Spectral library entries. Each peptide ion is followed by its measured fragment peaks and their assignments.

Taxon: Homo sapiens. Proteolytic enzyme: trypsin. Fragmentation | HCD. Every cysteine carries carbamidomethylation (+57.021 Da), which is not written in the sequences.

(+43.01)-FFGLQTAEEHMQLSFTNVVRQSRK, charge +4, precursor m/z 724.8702
205.097 71
242.151 116
267.149 372
295.145 128
299.172 120 internal-GLQ
318.181 63 internal-FGL
338.150 396 b2
352.166 307
395.172 837 b3
446.238 48 internal-FGLQ
529.277 53
611.334 121
617.848 70 y10^2
654.343 162
661.367 146 y11^2
691.365 55
695.357 55
697.025 74 y17^3
701.420 53
712.026 92
713.964 49
714.160 150
717.368 126
717.561 63
717.902 224 y12^2
718.415 210
720.705 225 y18^3
722.362 65
722.562 72
722.758 113
726.568 294
730.363 49
737.361 63 b6
739.878 57
743.030 64
748.376 172
749.370 140
754.389 487 y19^3
754.721 776 y19^3 13C
765.380 50
781.390 54
781.939 293 y13^2
783.413 69
785.397 215
785.725 370
791.073 275
791.403 999
795.394 55
797.076 265 y20^3
798.419 69
799.917 61
806.436 59
811.077 69
811.409 179
812.922 168
817.427 53
817.671 271
817.918 134
829.105 62
834.767 174 y21^3
845.688 73
845.928 64
847.465 356 y14^2
848.110 199
848.447 379
849.682 231
849.936 232
850.178 273
851.944 64
852.424 136
853.774 620 y22^3
860.431 65
872.978 71
874.941 66
875.174 138
875.440 205
879.446 128
890.456 59
897.129 186
898.958 76
902.795 358 y23^3
915.989 322 y15^2
916.494 518 y15^2 13C
916.966 270
936.484 52
944.956 146
960.492 264
962.481 58
980.515 326 y16^2
1036.532 132 y17-17^2
1045.045 265 y17^2
1045.537 416 y17^2 13C
1067.536 62
1080.557 353 y18^2
1122.074 75 y19-18^2
1131.073 413 y19^2
1132.602 116
1187.094 71
1195.106 61 y20^2
1195.608 125 y20^2 13C
Chance of being right: 0.99

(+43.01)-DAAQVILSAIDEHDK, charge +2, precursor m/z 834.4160
120.081 494
129.103 202 y1-18
130.087 62 y1-17
136.076 323
147.113 157 y1
159.092 66
183.150 182
187.108 37
200.103 50 internal-AQ
200.139 40 internal-QV-28
201.124 128 internal-LS
211.145 70
213.088 36
213.160 37 internal-VI
217.081 50
226.119 58
228.136 126 internal-QV
229.117 36 internal-ID
230.077 511 b2
240.134 36
242.151 42
244.092 50
244.166 50
258.108 107
260.197 39
271.140 69 internal-AAQ
273.159 43
276.134 65
283.104 73 b3-18
299.172 46 internal-AQV
301.114 727 b3
318.146 45
318.183 168
341.219 41 internal-QVI
344.197 64
345.109 43
361.222 58
389.219 41
399.201 175 y3
406.227 106
408.141 63
418.246 127
429.173 567 b4
446.244 88
457.283 40
484.209 39
511.220 48 b5-17
512.234 40
514.308 41
528.241 758 b5
531.331 61
545.304 41
553.298 127
559.324 50
640.325 217
641.332 303 b6
643.272 143 y5
657.367 38
703.342 52
717.381 183
753.417 174
754.409 163 b7
756.356 160 y6
778.393 40
788.422 356
810.399 42
817.420 58
827.391 205 y7
856.401 49
881.414 50
882.457 129
884.438 43
895.007 54
901.481 52
914.421 653 y8
924.986 63
928.505 72
929.018 66
933.473 65
958.491 53
977.479 56
978.550 111
983.503 54
993.495 195
1010.516 467
1013.496 63
1016.527 184
1027.503 812 y9
1032.527 58
1042.587 60
1109.577 452
1110.596 221
1122.550 53
1140.586 999 b11
1222.672 72
1225.602 62
1239.657 402 y11
1279.686 354
1308.648 105
1350.704 190 y12-17
Chance of being right: 0.99

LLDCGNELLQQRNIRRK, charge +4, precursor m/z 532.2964
159.077 14
175.119 16
183.113 16
185.056 16
199.180 629 a2
201.124 35 internal-LD-28
227.175 142 b2
229.118 44 internal-LD
235.145 29
242.077 36
248.070 43 internal-DC-28
259.039 18
276.065 90 internal-DC
342.203 34 b3
396.259 30
420.925 33
421.593 38
426.932 48
427.266 73
442.614 16
461.771 18
466.028 16
466.278 32
466.532 43
490.304 74
499.619 62
523.305 45 y12^3
541.318 35 y8-17^2
541.826 14
542.319 153 y13^3
547.285 63
552.963 143
556.785 40
558.309 31
576.173 17
576.352 18
578.672 38
583.321 103
584.650 32
585.633 40
589.863 17
589.989 93
591.304 232
593.273 18
595.661 566 y14^3
597.862 48 y9-17^2
598.364 50 y9-17^2 13C
603.340 13
606.378 18 y9^2
608.835 14
608.986 14
609.333 35
611.272 15
621.313 51
622.329 31
627.997 85
628.329 159
634.003 999 y15^3
644.335 16
652.346 137
654.403 42 y10-17^2
654.896 53
662.917 43 y10^2
663.415 59 y10^2 13C
663.907 15
665.704 26
666.030 34
667.385 43
671.698 309 y16^3
675.357 17
701.889 33
706.355 40
709.924 16
711.407 13
711.907 36
718.929 55 y11-17^2
719.424 56 y11-17^2 13C
724.363 31
726.853 17
727.441 49 y11^2
727.932 13
739.918 56
740.414 78
748.926 89
749.919 29
775.950 38 y12-17^2
776.447 44 y12-17^2 13C
784.463 38 y12^2
784.965 47 y12^2 13C
791.951 17
795.947 46
804.458 179 y13-17^2
812.971 211 y13^2
877.448 32
886.454 13
892.990 40 y14^2
932.990 13
941.992 18 y15-17^2
950.498 32 y15^2
952.468 18
Chance of being right: 0.99

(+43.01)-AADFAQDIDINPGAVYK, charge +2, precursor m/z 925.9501
129.103 121 y1-18
130.087 58 y1-17
136.076 42 immonium Y
143.081 24
147.113 149 y1
155.081 17 internal-PG
186.088 110 b2
191.117 19 internal-FA-28
200.103 20 internal-AQ
201.123 54
206.599 21
212.103 38 internal-NP
215.140 25
219.112 30 internal-FA
226.119 92 internal-PGA
235.107 37 internal-DF-28
244.093 46 internal-QD
245.074 21
247.143 20
258.109 185
258.206 23
260.198 30
263.103 48 internal-DF
297.191 44
301.115 889 b3
310.176 267 y2
315.130 107 internal-AQD
316.129 29
325.188 141 internal-INP
334.139 163 internal-ADF
344.144 31 internal-DID
356.401 24
377.180 31
398.167 31
405.177 115 internal-ADFA
409.245 114 y3
420.187 231 a4
439.229 31
448.181 551 b4
454.192 28
455.183 44
460.257 36
462.199 107 internal-DFAQ
472.204 40 internal-QDID
480.280 28 y4
488.250 41 internal-PGAVY
519.222 367 b5
526.217 27
533.237 30
543.243 60
551.246 32
568.271 37
627.381 32
630.261 33
634.357 999 y6
643.789 30
648.261 219
667.343 100
731.369 47 y7-17
748.398 593 y7
762.302 61 b7
776.421 35
802.395 32
830.392 37
849.916 39
861.482 309 y8
875.401 39
876.381 53
884.524 41
905.456 40
928.527 63
943.484 41
976.510 547 y9
978.538 60
1019.505 53
1020.494 40
1089.593 279 y10
1124.650 155
1187.582 42 y11-17
1204.616 489 y11
1308.693 96
1315.654 175 y12-17
1332.681 229 y12
1403.720 239 y13
Chance of being right: 0.99